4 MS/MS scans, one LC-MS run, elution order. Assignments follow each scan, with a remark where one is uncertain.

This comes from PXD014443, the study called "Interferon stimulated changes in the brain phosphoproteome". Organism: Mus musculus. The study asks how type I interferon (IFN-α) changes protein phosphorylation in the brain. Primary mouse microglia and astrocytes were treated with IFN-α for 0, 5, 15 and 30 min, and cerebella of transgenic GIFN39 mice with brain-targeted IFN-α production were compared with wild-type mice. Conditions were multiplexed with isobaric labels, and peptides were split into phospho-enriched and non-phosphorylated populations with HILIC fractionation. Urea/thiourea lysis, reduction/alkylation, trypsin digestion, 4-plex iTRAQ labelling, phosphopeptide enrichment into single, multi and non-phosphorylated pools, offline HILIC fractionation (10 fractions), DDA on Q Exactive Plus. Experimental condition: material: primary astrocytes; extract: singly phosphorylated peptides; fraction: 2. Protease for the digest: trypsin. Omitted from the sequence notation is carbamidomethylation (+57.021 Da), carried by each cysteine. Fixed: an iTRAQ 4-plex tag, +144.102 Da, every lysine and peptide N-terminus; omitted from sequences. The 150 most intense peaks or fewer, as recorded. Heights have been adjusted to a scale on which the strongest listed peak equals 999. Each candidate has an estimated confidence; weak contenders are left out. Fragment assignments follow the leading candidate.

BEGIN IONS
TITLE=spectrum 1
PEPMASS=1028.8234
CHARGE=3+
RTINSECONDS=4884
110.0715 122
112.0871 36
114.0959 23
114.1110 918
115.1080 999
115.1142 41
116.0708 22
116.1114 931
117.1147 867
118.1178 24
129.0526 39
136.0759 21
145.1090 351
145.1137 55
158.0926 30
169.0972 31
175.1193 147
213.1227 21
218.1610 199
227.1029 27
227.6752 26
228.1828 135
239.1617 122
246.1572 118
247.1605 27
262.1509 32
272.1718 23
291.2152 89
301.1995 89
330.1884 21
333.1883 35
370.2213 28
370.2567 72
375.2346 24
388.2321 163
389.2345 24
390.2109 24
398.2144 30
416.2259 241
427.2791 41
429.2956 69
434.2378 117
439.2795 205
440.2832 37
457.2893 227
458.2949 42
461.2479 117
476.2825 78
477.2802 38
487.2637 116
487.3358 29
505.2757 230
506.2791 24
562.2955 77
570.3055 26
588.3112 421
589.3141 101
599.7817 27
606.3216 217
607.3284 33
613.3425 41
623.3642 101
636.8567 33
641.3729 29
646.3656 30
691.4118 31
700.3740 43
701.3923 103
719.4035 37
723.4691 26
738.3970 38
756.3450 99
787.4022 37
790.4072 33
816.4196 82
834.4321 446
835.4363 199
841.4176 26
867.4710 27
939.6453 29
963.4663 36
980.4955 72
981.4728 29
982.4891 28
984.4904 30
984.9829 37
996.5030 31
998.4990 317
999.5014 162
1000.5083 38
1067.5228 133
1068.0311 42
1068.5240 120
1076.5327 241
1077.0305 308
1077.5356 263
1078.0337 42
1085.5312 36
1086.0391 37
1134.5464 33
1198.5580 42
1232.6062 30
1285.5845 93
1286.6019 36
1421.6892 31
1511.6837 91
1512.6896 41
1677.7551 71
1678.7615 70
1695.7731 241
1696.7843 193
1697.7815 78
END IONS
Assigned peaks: 175.1193 (y1 +R); 262.1509 (y2 +S); 375.2346 (y3 +L); 476.2825 (y4 +T); 613.3425 (y5 +H); 700.3740 (y6 +S); 787.4022 (y7 +S); 998.4990 (y9 +PN); 246.1572 (b1 +T); 333.1883 (b2 +S); 434.2378 (b3 +T); 505.2757 (b4 +A); 606.3216 (b5 +T); 719.4035 (b6 +I); 834.4321 (b7 +D); 158.0926 (y1-NH3); 980.4955 (y9-H2O); 981.4728 (y9-NH3); 1067.5228 (y10-H3PO4); 1198.5580 (y11-H3PO4); 599.7817 (y11-H3PO4²⁺); 1285.5845 (y12-H3PO4); 1511.6837 (y14-H3PO4); 756.3450 (y14-H3PO4²⁺); 1695.7731 (y16-H3PO4); 984.4904 (y17-H3PO4²⁺); 1076.5327 (y19-H3PO4²⁺); 416.2259 (b3-H2O); 487.2637 (b4-H2O); 588.3112 (b5-H2O); 701.3923 (b6-H2O); 816.4196 (b7-H2O); 636.8567 (b10-H2O²⁺); 218.1610 (a1); 477.2802 (a4); 691.4118 (a6); 227.1029 (int(PE)); 370.2567 (int(KP)); 439.2795 (int(PSK-H2O)); 457.2893 (int(PSK)); 641.3729 (int(PSKPS)); 110.0715 (immonium H); 112.0871 (immonium R-NH3); 145.1090 (intact tag); 114.1110 (reporter ion); 115.1080 (reporter ion); 115.1142 (reporter ion); 116.1114 (reporter ion); 117.1147 (reporter ion); 118.1178 (reporter ion isotope); 247.1605 (b1 isotope); 440.2832 (int(PSK-H2O) isotope); 458.2949 (int(PSK) isotope); 506.2791 (b4 isotope); 589.3141 (b5-H2O isotope); 607.3284 (b5 isotope); 835.4363 (b7 isotope); 999.5014 (y9 isotope); 1000.5083 (y9 2nd isotope); 1068.5240 (y10-H3PO4 isotope); 1077.0305 (y19-H3PO4²⁺ isotope); 1077.5356 (y19-H3PO4²⁺ 2nd isotope); 1078.0337 (y19-H3PO4²⁺ 3rd isotope); 1512.6896 (y14-H3PO4 isotope); 1696.7843 (y16-H3PO4 isotope); 1697.7815 (y16-H3PO4 2nd isotope)
What it could be:
- TSTATIDPSKPSPESMS[+79.9663]PNSSHTLSR as its M+1 isotope 0.98
Taxon: Mus musculus

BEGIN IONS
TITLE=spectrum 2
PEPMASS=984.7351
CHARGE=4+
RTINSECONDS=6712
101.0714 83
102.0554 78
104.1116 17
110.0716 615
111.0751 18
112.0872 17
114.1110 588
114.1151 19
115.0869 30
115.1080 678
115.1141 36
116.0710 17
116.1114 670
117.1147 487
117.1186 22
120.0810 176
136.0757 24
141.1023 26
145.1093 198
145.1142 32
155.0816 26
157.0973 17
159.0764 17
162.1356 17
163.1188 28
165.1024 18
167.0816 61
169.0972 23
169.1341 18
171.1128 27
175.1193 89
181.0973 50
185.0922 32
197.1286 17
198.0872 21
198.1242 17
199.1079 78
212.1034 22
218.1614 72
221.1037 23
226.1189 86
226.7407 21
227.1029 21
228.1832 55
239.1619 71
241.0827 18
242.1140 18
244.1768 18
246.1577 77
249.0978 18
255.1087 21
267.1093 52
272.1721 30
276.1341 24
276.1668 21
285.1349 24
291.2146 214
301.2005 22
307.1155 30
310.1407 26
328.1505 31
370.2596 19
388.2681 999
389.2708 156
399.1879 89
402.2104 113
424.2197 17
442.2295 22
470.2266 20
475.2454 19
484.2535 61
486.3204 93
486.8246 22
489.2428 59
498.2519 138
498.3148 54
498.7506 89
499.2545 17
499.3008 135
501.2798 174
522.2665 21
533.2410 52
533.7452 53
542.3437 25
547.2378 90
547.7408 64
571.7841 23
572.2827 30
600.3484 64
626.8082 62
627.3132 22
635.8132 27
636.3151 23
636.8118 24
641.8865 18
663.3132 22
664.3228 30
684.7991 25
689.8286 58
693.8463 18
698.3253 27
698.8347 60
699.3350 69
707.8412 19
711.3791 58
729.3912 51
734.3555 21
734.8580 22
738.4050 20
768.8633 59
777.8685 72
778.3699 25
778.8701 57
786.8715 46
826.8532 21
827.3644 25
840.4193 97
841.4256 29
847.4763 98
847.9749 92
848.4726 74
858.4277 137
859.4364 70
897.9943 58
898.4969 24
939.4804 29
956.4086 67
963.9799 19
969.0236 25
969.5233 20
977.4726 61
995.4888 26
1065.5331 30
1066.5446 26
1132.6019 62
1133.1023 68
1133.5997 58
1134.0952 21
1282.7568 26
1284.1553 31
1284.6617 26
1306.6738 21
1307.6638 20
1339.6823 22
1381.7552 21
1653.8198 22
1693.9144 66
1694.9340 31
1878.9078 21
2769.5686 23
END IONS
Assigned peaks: 291.2146 (y1 +K); 388.2681 (y2 +P); 1282.7568 (y10); 641.8865 (y10²⁺); 1693.9144 (y15); 847.4763 (y15²⁺); 897.9943 (y16²⁺ +T); 969.0236 (y18²⁺ +AA); 1132.6019 (y21²⁺ +PTE); 859.4364 (y32⁴⁺); 246.1577 (b1 +T); 698.3253 (b5); 827.3644 (b6 +E); 956.4086 (b7 +E); 547.2378 (b8²⁺ +H); 684.7991 (b10²⁺ +FQ); 370.2596 (y2-H2O); 498.3148 (y3-H2O); 499.3008 (y3-NH3); 402.2104 (b3-H3PO4); 501.2798 (b4-H3PO4); 600.3484 (b5-H3PO4); 729.3912 (b6-H3PO4); 858.4277 (b7-H3PO4); 995.4888 (b8-H3PO4); 498.2519 (b8-H3PO4²⁺); 571.7841 (b9-H3PO4²⁺); 635.8132 (b10-H3PO4²⁺); 664.3228 (b11-H3PO4²⁺); 707.8412 (b12-H3PO4²⁺); 786.8715 (b14-H3PO4²⁺); 826.8532 (b14-H2O²⁺); 218.1614 (a1); 141.1023 (int(PA-CO)); 157.0973 (int(SP-CO)); 159.0764 (int(SA)); 167.0816 (int(SP-H2O)); 169.0972 (int(PA)); 171.1128 (int(PT-CO)); 181.0973 (int(PT-H2O)); 185.0922 (int(SP)); 198.1242 (int(QP-CO)); 199.1079 (int(PT)); 226.1189 (int(QP)); 249.0978 (int(EH-H2O)); 267.1093 (int(EH)); 276.1341 (int(FQ)); 285.1349 (int(HF)); 310.1407 (int(PTE-H2O)); 328.1505 (int(PTE)); 399.1879 (int(PTEA)); 470.2266 (int(PTEAA)); 101.0714 (immonium Q); 102.0554 (immonium E); 110.0716 (immonium H); 112.0872 (immonium R-NH3); 120.0810 (immonium F); 145.1093 (intact tag); 114.1110 (reporter ion); 114.1151 (reporter ion); 115.1080 (reporter ion); 115.1141 (reporter ion); 116.1114 (reporter ion); 117.1147 (reporter ion); 117.1186 (reporter ion); 111.0751 (immonium H isotope); 389.2708 (y2 isotope); 498.7506 (b8-H3PO4²⁺ isotope); 499.2545 (b8-H3PO4²⁺ 2nd isotope); 547.7408 (b8²⁺ isotope); 572.2827 (b9-H3PO4²⁺ isotope); 636.3151 (b10-H3PO4²⁺ isotope); 636.8118 (b10-H3PO4²⁺ 2nd isotope); 699.3350 (b5 isotope); 847.9749 (y15²⁺ isotope); 848.4726 (y15²⁺ 2nd isotope); 898.4969 (y16²⁺ isotope); 969.5233 (y18²⁺ isotope); 1133.1023 (y21²⁺ isotope); 1133.5997 (y21²⁺ 2nd isotope); 1134.0952 (y21²⁺ 3rd isotope)
What it could be:
- TSS[+79.9663]VVEEHFQGSASPTEAATPAAGDRSPALEIQPK as its M+2 isotope 0.55
- TS[+79.9663]SVVEEHFQGSASPTEAATPAAGDRSPALEIQPK as its M+2 isotope 0.40
Taxon: Mus musculus

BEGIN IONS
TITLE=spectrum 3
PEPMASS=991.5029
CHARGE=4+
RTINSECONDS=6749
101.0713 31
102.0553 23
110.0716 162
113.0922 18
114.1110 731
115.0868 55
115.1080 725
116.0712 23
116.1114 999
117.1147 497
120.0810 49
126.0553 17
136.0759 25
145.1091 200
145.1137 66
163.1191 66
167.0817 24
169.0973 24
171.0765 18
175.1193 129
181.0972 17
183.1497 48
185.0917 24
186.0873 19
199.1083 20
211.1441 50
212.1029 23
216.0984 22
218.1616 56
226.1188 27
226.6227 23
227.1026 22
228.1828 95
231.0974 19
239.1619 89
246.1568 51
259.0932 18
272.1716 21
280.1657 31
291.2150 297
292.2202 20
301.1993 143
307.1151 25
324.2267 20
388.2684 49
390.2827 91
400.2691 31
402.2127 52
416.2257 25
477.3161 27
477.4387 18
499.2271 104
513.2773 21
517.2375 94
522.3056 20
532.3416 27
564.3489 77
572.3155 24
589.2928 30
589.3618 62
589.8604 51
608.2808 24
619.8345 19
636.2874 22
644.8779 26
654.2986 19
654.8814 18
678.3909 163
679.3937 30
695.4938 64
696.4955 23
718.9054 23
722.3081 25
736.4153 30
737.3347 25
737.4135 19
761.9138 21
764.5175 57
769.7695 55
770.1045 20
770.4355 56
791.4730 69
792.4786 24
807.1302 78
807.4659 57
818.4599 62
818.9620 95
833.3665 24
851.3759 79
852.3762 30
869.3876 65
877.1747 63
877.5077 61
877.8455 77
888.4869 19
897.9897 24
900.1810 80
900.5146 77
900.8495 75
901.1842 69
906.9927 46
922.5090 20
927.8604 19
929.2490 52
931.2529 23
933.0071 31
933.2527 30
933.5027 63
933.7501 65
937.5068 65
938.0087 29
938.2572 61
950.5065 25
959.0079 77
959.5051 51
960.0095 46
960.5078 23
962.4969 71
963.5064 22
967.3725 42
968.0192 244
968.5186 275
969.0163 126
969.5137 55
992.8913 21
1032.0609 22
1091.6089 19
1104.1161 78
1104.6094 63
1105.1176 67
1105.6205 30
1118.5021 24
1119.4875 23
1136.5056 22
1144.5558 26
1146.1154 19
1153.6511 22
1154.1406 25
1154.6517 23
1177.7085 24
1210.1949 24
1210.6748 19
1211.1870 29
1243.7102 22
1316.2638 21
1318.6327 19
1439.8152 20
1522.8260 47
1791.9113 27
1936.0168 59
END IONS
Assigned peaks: 291.2150 (y1 +K); 390.2827 (y2 +V); 477.3161 (y3 +S); 239.1619 (y3²⁺); 564.3489 (y4 +S); 678.3909 (y5 +N); 791.4730 (y6 +I); 532.3416 (y7²⁺ +K); 1177.7085 (y8 +N); 589.3618 (y8²⁺); 1522.8260 (y11 +SEE); 761.9138 (y11²⁺); 818.4599 (y12²⁺ +L); 968.0192 (y15²⁺ +PSD); 1104.1161 (y16²⁺ +K); 736.4153 (y16³⁺); 1153.6511 (y17²⁺ +V); 1210.1949 (y18²⁺ +L); 807.1302 (y18³⁺); 877.1747 (y20³⁺ +PL); 246.1568 (b1 +T); 967.3725 (b7); 644.8779 (y9-H2O²⁺); 959.0079 (y15-H2O²⁺); 402.2127 (b3-H3PO4); 517.2375 (b4-H3PO4); 654.2986 (b5-H3PO4); 869.3876 (b7-H3PO4); 218.1616 (a1); 167.0817 (int(PS-H2O)); 181.0972 (int(PT-H2O)); 183.1497 (int(PL-CO)); 185.0917 (int(PS)); 199.1083 (int(PT)); 211.1441 (int(PL)); 212.1029 (int(NP)); 216.0984 (int(TN)); 231.0974 (int(EE-CO)); 259.0932 (int(EE)); 324.2267 (int(PLL)); 572.3155 (int(KPSD)); 695.4938 (int(PLLVK)); 102.0553 (immonium E); 110.0716 (immonium H); 145.1091 (intact tag); 114.1110 (reporter ion); 115.1080 (reporter ion); 116.1114 (reporter ion); 117.1147 (reporter ion); 292.2202 (y1 isotope); 589.8604 (y8²⁺ isotope); 679.3937 (y5 isotope); 696.4955 (int(PLLVK) isotope); 792.4786 (y6 isotope); 807.4659 (y18³⁺ isotope); 818.9620 (y12²⁺ isotope); 877.5077 (y20³⁺ isotope); 877.8455 (y20³⁺ 2nd isotope); 959.5051 (y15-H2O²⁺ isotope); 960.0095 (y15-H2O²⁺ 2nd isotope); 960.5078 (y15-H2O²⁺ 3rd isotope); 968.5186 (y15²⁺ isotope); 969.0163 (y15²⁺ 2nd isotope); 969.5137 (y15²⁺ 3rd isotope); 1104.6094 (y16²⁺ isotope); 1105.1176 (y16²⁺ 2nd isotope); 1105.6205 (y16²⁺ 3rd isotope)
What it could be:
- TSS[+79.9663]DHTNPTS[+79.9663]PLLVKPSDLSEENKINSSVK as its M+2 isotope 0.45
- TS[+79.9663]SDHTNPTS[+79.9663]PLLVKPSDLSEENKINSSVK as its M+2 isotope 0.35
- TSS[+79.9663]DHTNPT[+79.9663]SPLLVKPSDLSEENKINSSVK as its M+2 isotope 0.05
- TS[+79.9663]SDHTNPT[+79.9663]SPLLVKPSDLSEENKINSSVK as its M+2 isotope 0.05
Taxon: Mus musculus

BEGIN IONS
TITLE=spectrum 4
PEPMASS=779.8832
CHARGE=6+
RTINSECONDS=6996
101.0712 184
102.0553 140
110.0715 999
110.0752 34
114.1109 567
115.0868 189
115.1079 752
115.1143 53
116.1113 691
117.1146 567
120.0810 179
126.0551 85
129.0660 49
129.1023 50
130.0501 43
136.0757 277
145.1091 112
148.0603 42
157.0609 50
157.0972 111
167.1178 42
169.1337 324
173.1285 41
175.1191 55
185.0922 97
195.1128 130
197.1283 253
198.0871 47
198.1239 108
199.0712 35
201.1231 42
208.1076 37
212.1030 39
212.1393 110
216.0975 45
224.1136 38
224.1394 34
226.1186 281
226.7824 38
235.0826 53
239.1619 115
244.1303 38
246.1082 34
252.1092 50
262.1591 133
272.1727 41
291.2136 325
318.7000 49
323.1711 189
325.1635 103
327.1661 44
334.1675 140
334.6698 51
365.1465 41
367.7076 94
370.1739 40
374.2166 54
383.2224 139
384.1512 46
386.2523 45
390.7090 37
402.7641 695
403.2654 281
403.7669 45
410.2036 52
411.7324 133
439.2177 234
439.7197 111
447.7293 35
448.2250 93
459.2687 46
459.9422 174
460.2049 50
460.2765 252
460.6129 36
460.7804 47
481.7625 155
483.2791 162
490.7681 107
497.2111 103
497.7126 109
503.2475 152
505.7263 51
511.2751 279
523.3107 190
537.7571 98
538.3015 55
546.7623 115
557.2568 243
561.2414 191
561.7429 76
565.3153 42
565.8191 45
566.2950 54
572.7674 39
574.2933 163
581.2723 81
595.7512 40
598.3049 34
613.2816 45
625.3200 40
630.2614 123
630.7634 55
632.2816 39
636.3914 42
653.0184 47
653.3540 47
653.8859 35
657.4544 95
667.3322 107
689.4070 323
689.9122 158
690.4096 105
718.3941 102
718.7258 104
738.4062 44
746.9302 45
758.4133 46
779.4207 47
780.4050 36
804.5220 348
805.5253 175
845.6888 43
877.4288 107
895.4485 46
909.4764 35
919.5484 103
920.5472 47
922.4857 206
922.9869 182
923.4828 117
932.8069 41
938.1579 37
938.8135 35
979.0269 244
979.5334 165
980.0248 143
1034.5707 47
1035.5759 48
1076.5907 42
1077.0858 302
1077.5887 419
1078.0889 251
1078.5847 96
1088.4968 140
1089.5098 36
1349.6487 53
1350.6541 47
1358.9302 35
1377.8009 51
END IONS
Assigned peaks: 291.2136 (y1 +K); 657.4544 (y4 +PLR); 804.5220 (y5 +F); 402.7641 (y5²⁺); 919.5484 (y6 +D); 460.2765 (y6²⁺); 1034.5707 (y7 +D); 653.8859 (y8²⁺ +K); 1377.8009 (y9 +A); 689.4070 (y9²⁺); 459.9422 (y9³⁺); 746.9302 (y10²⁺ +D); 922.4857 (y13²⁺ +GMY); 979.0269 (y14²⁺ +L); 653.0184 (y14³⁺); 1077.0858 (y16²⁺ +PV); 718.3941 (y16³⁺); 938.1579 (y22³⁺); 374.2166 (b2 +TQ); 511.2751 (b3 +H); 598.3049 (b4 +S); 497.2111 (b7²⁺ +S[+79.9663]LD); 561.2414 (b8²⁺ +Q); 738.4062 (y10-NH3²⁺); 667.3322 (b5-H3PO4); 334.1675 (b5-H3PO4²⁺); 390.7090 (b6-H3PO4²⁺); 895.4485 (b7-H3PO4); 448.2250 (b7-H3PO4²⁺); 595.7512 (b9-H2O²⁺); 483.2791 (a3); 129.1023 (int(GV-CO)); 157.0972 (int(GV)); 167.1178 (int(PP-CO)); 169.1337 (int(PV-CO)); 185.0922 (int(SP)); 195.1128 (int(PP)); 197.1283 (int(PV)); 198.0871 (int(QS-H2O)); 198.1239 (int(PQ-CO)); 216.0975 (int(QS)); 224.1136 (int(NH-CO)); 226.1186 (int(PQ)); 244.1303 (int(SGV)); 246.1082 (int(SAS)); 252.1092 (int(NH)); 323.1711 (int(PPQ)); 365.1465 (int(SYN)); 370.1739 (int(PQSG)); 410.2036 (int(SPPQ)); 459.2687 (int(DAK)); 566.2950 (int(PPQSGV)); 574.2933 (int(DAKD)); 101.0712 (immonium Q); 110.0715 (immonium H); 120.0810 (immonium F); 136.0757 (immonium Y); 145.1091 (intact tag); 114.1109 (reporter ion); 115.1079 (reporter ion); 115.1143 (reporter ion); 116.1113 (reporter ion); 117.1146 (reporter ion); 334.6698 (b5-H3PO4²⁺ isotope); 403.2654 (y5²⁺ isotope); 403.7669 (y5²⁺ 2nd isotope); 460.7804 (y6²⁺ isotope); 497.7126 (b7²⁺ isotope); 561.7429 (b8²⁺ isotope); 653.3540 (y14³⁺ isotope); 689.9122 (y9²⁺ isotope); 690.4096 (y9²⁺ 2nd isotope); 718.7258 (y16³⁺ isotope); 805.5253 (y5 isotope); 920.5472 (y6 isotope); 922.9869 (y13²⁺ isotope); 923.4828 (y13²⁺ 2nd isotope); 979.5334 (y14²⁺ isotope); 1035.5759 (y7 isotope); 1077.5887 (y16²⁺ isotope); 1078.0889 (y16²⁺ 2nd isotope); 1078.5847 (y16²⁺ 3rd isotope)
What it could be:
- TQHSS[+79.9663]LDQSSPPQSGVSASYNHPVLGMYDAKDDFPLRK as its M+2 isotope 0.45
- TQHS[+79.9663]SLDQSSPPQSGVSASYNHPVLGMYDAKDDFPLRK as its M+2 isotope 0.35
- TQHSS[+79.9663]LDQSSPPQSGVSASYN[+0.9840]HPVLGMYDAKDDFPLRK as its M+1 isotope 0.05
Taxon: Mus musculus